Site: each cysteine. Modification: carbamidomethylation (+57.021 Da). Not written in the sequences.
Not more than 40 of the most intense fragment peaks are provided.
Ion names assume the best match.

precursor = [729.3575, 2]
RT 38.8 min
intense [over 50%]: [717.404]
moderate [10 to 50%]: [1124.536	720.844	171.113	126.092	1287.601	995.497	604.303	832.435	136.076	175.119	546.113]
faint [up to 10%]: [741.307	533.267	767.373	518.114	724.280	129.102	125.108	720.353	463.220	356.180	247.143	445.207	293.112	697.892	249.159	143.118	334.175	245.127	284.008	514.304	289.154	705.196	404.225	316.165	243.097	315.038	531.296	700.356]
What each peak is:
| m/z | ion |
|---|---|
| 175.119 | y_1 +R |
| 717.404 | y_6 |
| 832.435 | y_7 +D |
| 995.497 | y_8 +Y |
| 1124.536 | y_9 +E |
| 1287.601 | y_10 +Y |
| 171.113 | b_1 +[+42.0106]-K |
| 334.175 | b_2 +Y |
| 463.220 | b_3 +E |
| 741.307 | b_5 +YD |
| 316.165 | b_2-H2O |
| 445.207 | b_3-H2O |
| 724.280 | b_5-NH3 |
| 143.118 | a_1 |
| 720.353 | prec-H2O(2+) |
| 720.844 | prec-NH3(2+) |
| 293.112 | int YE |
| 136.076 | immonium Y |
Match: [+42.0106]-KYEYDPNFAIR
Match confidence: firm
Mods: acetylation on the N-terminus
Source protein: 5'-nucleotidase domain-containing protein 3 (NT5DC3, Q86UY8)
Protein's organism: Homo sapiens
Neutral mass: 1456.700 Da

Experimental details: The biological material was derived from Homo sapiens. The peptides result from digestion with trypsin. These are HCD spectra.